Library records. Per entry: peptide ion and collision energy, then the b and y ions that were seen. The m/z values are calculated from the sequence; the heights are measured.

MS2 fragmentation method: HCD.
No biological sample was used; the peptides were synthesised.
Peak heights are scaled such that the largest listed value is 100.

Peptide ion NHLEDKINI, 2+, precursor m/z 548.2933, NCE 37
#1 (132.102, 28) y1
#2 (244.166, 11) y4^2
#3 (246.145, 21) y2
#4 (252.109, 100) b2
#5 (365.193, 32) b3
#6 (609.263, 27) b5
#7 (737.358, 13) b6

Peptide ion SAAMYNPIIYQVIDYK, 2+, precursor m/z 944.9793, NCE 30
#1 (147.113, 6) y1
#2 (159.076, 29) b2
#3 (230.114, 100) b3
#4 (310.176, 27) y2
#5 (361.154, 23) b4
#6 (425.203, 18) y3
#7 (524.217, 9) b5
#8 (538.287, 18) y4
#9 (626.353, 7) y10^2
#10 (637.356, 16) y5
#11 (638.260, 5) b6
#12 (765.414, 13) y6
#13 (928.477, 39) y7
#14 (1041.562, 20) y8
#15 (1154.646, 7) y9
#16 (1251.698, 74) y10
#17 (1365.741, 23) y11
#18 (1528.805, 10) y12

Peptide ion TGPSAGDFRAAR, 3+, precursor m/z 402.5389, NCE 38
#1 (159.076, 15) b2
#2 (175.119, 16) y1
#3 (237.151, 1) y4^2
#4 (246.156, 3) y2
#5 (256.129, 1) b3
#6 (310.685, 100) y5^2
#7 (317.193, 13) y3
#8 (368.198, 2) y6^2
#9 (396.709, 6) y7^2
#10 (432.228, 17) y8^2
#11 (475.744, 61) y9^2
#12 (480.730, 3) b10^2
#13 (516.249, 1) b11^2
#14 (524.270, 8) y10^2
#15 (552.781, 6) y11^2
#16 (620.363, 2) y5
#17 (792.411, 1) y7
#18 (863.448, 1) y8
#19 (950.480, 1) y9

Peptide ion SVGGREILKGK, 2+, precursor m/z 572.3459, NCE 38
#1 (147.113, 40) y1
#2 (187.108, 24) b2
#3 (204.134, 97) y2
#4 (332.229, 22) y3
#5 (445.313, 6) y4
#6 (457.252, 8) b5
#7 (470.782, 4) b9^2
#8 (499.293, 10) b10^2
#9 (528.830, 5) y10^2
#10 (586.294, 23) b6
#11 (699.378, 37) b7
#12 (812.462, 55) b8
#13 (940.557, 100) b9
#14 (957.584, 60) y9
#15 (997.579, 10) b10

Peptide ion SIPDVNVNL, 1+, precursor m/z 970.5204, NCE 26
#1 (201.123, 1) b2
#2 (246.145, 6) y2
#3 (298.176, 1) b3
#4 (345.213, 1) y3
#5 (413.203, 1) b4
#6 (459.256, 7) y4
#7 (512.271, 5) b5
#8 (558.325, 3) y5
#9 (626.314, 6) b6
#10 (673.352, 1) y6
#11 (725.383, 18) b7
#12 (770.404, 100) y7
#13 (839.426, 3) b8
#14 (883.488, 1) y8

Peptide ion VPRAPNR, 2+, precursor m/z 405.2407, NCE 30
#1 (175.119, 100) y1
#2 (197.128, 4) b2
#3 (307.180, 12) y5^2
#4 (353.230, 7) b3
#5 (355.706, 66) y6^2
#6 (386.215, 15) y3
#7 (424.267, 4) b4
#8 (457.252, 52) y4
#9 (635.362, 42) b6

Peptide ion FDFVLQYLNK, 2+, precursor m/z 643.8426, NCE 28
#1 (147.113, 7) y1
#2 (261.156, 29) y2
#3 (263.103, 69) b2
#4 (333.184, 1) y5^2
#5 (374.240, 14) y3
#6 (389.727, 2) y6^2
#7 (410.171, 67) b3
#8 (439.261, 1) y7^2
#9 (509.239, 16) b4
#10 (512.795, 8) y8^2
#11 (537.303, 28) y4
#12 (570.308, 1) y9^2
#13 (622.324, 5) b5
#14 (665.362, 34) y5
#15 (750.382, 2) b6
#16 (778.446, 100) y6
#17 (877.514, 35) y7
#18 (913.445, 2) b7
#19 (1024.583, 33) y8
#20 (1026.530, 1) b8
#21 (1139.609, 11) y9

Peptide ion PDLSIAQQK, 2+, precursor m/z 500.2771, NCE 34
#1 (147.113, 33) y1
#2 (213.087, 100) b2
#3 (275.171, 16) y2
#4 (326.171, 22) b3
#5 (403.230, 13) y3
#6 (413.203, 15) b4
#7 (474.267, 38) y4
#8 (526.287, 8) b5
#9 (587.351, 20) y5
#10 (597.324, 4) b6
#11 (674.383, 49) y6
#12 (725.383, 7) b7
#13 (787.467, 37) y7
#14 (902.494, 44) y8

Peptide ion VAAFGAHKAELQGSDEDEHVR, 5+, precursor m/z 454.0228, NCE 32
#1 (171.113, 78) b2
#2 (175.119, 84) y1
#3 (206.127, 28) y3^2
#4 (219.110, 16) y5^3
#5 (242.150, 38) b3
#6 (270.648, 24) y4^2
#7 (274.187, 66) y2
#8 (328.162, 17) y5^2
#9 (392.683, 26) y6^2
#10 (411.246, 66) y3
#11 (446.240, 11) b5
#12 (450.196, 37) y7^2
#13 (491.759, 11) b10^2
#14 (493.712, 57) y8^2
#15 (522.223, 100) y9^2
#16 (538.257, 15) y14^3
#17 (540.289, 73) y4
#18 (583.943, 27) y15^3
#19 (612.330, 12) b12^2
#20 (626.629, 20) y17^3
#21 (655.316, 90) y5
#22 (675.652, 17) y18^3
#23 (742.834, 10) y13^2
#24 (784.358, 53) y6
#25 (806.882, 21) y14^2
#26 (875.411, 10) y15^2
#27 (899.385, 57) y7
#28 (986.417, 24) y8
#29 (1043.439, 89) y9
#30 (1484.661, 9) y13

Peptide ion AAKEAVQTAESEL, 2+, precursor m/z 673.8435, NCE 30
#1 (132.102, 38) y1
#2 (143.081, 12) b2
#3 (261.145, 28) y2
#4 (271.176, 10) b3
#5 (348.177, 51) y3
#6 (400.219, 40) b4
#7 (435.738, 13) b9^2
#8 (471.256, 56) b5
#9 (477.219, 18) y4
#10 (500.259, 13) b10^2
#11 (543.775, 11) b11^2
#12 (548.256, 13) y5
#13 (570.325, 100) b6
#14 (608.296, 8) b12^2
#15 (638.325, 6) y12^2
#16 (649.304, 22) y6
#17 (698.383, 56) b7
#18 (777.362, 21) y7
#19 (799.431, 35) b8
#20 (870.468, 40) b9
#21 (999.511, 54) b10
#22 (1086.543, 27) b11
#23 (1215.585, 13) b12

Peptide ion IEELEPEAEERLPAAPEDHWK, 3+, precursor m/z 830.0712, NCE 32
#1 (147.113, 4) y1
#2 (243.134, 66) b2
#3 (333.192, 17) y2
#4 (372.177, 49) b3
#5 (406.190, 1) y6^2
#6 (470.251, 21) y3
#7 (485.261, 8) b4
#8 (582.296, 1) y10^2
#9 (585.278, 7) y4
#10 (614.303, 3) b5
#11 (660.346, 2) y11^2
#12 (714.321, 2) y5
#13 (724.868, 4) y12^2
#14 (789.389, 3) y13^2
#15 (811.373, 19) y6
#16 (824.908, 10) y14^2
#17 (882.410, 4) y7
#18 (889.429, 5) y15^2
#19 (937.955, 100) y16^2
#20 (953.448, 2) y8
#21 (1002.477, 17) y17^2
#22 (1050.500, 12) y9
#23 (1059.019, 14) y18^2
#24 (1123.540, 18) y19^2
#25 (1163.584, 4) y10
#26 (1188.061, 6) y20^2
#27 (1319.686, 1) y11
#28 (1448.728, 2) y12
#29 (1577.771, 1) y13
#30 (1648.808, 1) y14
#31 (1777.850, 2) y15

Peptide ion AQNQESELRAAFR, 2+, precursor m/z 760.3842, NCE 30
#1 (175.119, 100) y1
#2 (200.103, 60) b2
#3 (314.146, 18) b3
#4 (322.187, 12) y2
#5 (367.227, 12) y6^2
#6 (393.224, 16) y3
#7 (442.204, 10) b4
#8 (464.262, 44) y4
#9 (475.264, 65) y8^2
#10 (539.786, 10) y9^2
#11 (571.247, 15) b5
#12 (603.815, 15) y10^2
#13 (660.836, 37) y11^2
#14 (724.866, 17) y12^2
#15 (733.447, 28) y6
#16 (787.322, 11) b7
#17 (949.521, 10) y8
#18 (1056.507, 18) b9
#19 (1078.564, 7) y9
#20 (1127.544, 6) b10
#21 (1198.581, 16) b11
#22 (1320.666, 6) y11
#23 (1345.650, 53) b12